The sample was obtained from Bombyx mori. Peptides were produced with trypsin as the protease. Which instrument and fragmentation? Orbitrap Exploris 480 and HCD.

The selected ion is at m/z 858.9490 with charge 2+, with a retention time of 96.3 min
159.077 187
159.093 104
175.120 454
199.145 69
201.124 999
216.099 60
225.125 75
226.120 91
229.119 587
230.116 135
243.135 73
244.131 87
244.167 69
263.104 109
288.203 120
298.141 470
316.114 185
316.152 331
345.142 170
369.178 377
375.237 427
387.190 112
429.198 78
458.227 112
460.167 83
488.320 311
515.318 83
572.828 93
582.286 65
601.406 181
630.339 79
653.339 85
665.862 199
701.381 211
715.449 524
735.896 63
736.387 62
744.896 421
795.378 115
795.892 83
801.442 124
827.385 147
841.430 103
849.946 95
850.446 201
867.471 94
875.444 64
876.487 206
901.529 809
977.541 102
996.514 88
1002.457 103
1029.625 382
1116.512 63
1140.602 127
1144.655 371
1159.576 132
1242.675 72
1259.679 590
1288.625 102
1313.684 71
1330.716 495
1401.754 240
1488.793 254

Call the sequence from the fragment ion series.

With a charge of 2+, the precursor at m/z 858.9490 amounts to 1715.883 Da as a neutral molecule.

y series from the C-terminal end, starting value H2O + H+ (19.018):
y1 175.120: +156.102 = R
y2 288.203: +113.083 = L/I
y3 375.237: +87.034 = S
y4 488.320: +113.083 = L/I
y5 601.406: +113.086 = L/I
y6 715.449: +114.043 = N
y7 901.529: +186.080 = W
y8 1029.625: +128.096 = K
y9 1144.655: +115.030 = D
y10 1259.679: +115.024 = D
y11 1330.716: +71.037 = A
y12 1401.754: +71.038 = A
y13 1488.793: +87.039 = S
From: last y ion; to: whole peptide (MH+); difference: 228.10 = a gap that fits D + L/I, or E + V, or M + P, or N + N (order open)

b ladder as read from the N-terminus, with a proton (1.007) as the base:
b2 229.119: +228.112 = a gap that fits D + L/I, or E + V, or M + P (order open)
b3 316.152: +87.033 = S
b4 387.190: +71.038 = A
b5 458.227: +71.037 = A
b? 1002.457: +544.230 = a gap (residues unknown)

Putting the steps together: <gap 228.112>SAADDKWNLLSLR. This is not a full sequence. L is written for L/I.

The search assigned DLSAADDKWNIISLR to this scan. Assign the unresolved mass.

228.112: DL, 228.111 by calculation
Its calculated mass is 1715.884 Da, and the precursor gives 1715.883.

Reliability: firm
Interpreted peaks:
mz,ion
159.077,internal SA
159.093,immonium W
175.120,y1
201.124,a2
229.119,b2
230.116,internal SAA
244.131,internal DK
288.203,y2
298.141,b3-H2O
316.152,b3
345.142,internal SAAD
369.178,b4-H2O
375.237,y3
387.190,b4
458.227,b5
488.320,y4
515.318,y8^2+
572.828,y9^2+
601.406,y5
630.339,y10^2+
665.862,y11^2+
701.381,y12^2+
715.449,y6
735.896,y13-H2O^2+
736.387,y13-NH3^2+
744.896,y13^2+
801.442,y14^2+
849.946,precursor-H2O^2+
850.446,precursor-NH3^2+
901.529,y7
1002.457,b9
1029.625,y8
1144.655,y9
1259.679,y10
1313.684,y11-NH3
1330.716,y11
1401.754,y12
1488.793,y13